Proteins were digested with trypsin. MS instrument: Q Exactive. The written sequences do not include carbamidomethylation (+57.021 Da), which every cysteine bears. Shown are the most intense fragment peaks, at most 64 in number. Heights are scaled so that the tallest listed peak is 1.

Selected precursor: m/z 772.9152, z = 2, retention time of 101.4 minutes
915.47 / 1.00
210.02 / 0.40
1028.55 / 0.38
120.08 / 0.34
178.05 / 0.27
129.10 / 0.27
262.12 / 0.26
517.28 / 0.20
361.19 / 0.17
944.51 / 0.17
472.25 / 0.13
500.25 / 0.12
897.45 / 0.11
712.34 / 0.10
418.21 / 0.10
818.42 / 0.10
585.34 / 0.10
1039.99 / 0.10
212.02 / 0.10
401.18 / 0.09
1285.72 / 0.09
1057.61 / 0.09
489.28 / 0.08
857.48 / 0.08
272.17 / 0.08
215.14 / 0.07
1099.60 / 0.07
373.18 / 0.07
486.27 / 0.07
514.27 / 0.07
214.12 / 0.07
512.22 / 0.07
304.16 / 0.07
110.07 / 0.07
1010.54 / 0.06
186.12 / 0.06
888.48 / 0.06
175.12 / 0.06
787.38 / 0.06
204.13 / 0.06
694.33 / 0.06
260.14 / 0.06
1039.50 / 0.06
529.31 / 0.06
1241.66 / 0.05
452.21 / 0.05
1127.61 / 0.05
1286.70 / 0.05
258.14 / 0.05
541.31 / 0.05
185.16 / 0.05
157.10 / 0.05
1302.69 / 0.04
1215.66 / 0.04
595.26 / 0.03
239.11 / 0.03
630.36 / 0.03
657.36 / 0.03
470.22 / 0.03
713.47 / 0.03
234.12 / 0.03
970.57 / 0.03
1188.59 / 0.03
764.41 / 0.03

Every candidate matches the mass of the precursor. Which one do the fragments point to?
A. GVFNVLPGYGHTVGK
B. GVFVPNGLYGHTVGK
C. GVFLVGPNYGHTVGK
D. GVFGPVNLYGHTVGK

GVFNVLPGYGHTVGK, choice A. Compare the matched b and y ions: 12 for A, 5 for B, 5 for C and 6 for D.

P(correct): 99%
Fragment matches: 915.47 [y9], 1028.55 [y10], 120.08 [imm(F)], 129.10 [a2], 262.12 [int. FN], 517.28 [b5], 361.19 [int. VFN], 500.25 [b5-NH3], 897.45 [y9-H2O], 418.21 [b4], 818.42 [y8], 401.18 [b4-NH3], 489.28 [a5], 214.12 [int. NV], 512.22 [int. PGYGH], 304.16 [b3], 110.07 [imm(H)], 1010.54 [y10-H2O], 186.12 [y2-H2O], 204.13 [y2], 1241.66 [y12], 1127.61 [y11], 258.14 [int. TVG], 541.31 [y5], 157.10 [b2], 239.11 [int. HT], 630.36 [b6], 234.12 [int. FN-CO]